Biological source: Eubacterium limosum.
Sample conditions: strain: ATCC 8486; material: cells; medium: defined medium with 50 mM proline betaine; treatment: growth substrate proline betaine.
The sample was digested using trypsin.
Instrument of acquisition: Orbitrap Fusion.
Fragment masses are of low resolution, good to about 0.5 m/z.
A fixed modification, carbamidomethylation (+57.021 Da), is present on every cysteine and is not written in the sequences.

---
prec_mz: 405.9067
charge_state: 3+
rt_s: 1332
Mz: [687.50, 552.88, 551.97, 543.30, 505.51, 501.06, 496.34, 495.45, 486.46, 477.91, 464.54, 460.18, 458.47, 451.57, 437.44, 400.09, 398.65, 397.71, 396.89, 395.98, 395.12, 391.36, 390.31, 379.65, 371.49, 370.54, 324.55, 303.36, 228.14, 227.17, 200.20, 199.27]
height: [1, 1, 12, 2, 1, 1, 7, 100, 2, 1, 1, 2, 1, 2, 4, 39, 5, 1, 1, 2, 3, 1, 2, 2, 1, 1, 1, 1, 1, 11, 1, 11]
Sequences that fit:
1) ILSIGSVQDKR (confidence 98%)
Mods: none | Elemental formula: C52H94N16O17 | Share of listed intensity explained: 63% | Backbone bonds with an ion: 4 of 10 | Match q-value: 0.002 | Protein: Chorismate synthase (aroC, A0ABT5UR36) | Organism: Eubacterium limosum | Observed mass: 1214.698 Da
What each peak is: 199.27 -> a2, 227.17 -> b2, 395.12 -> y7++, 451.57 -> y8++, 486.46 -> y9-H2O++, 495.45 -> y9++, 551.97 -> y10++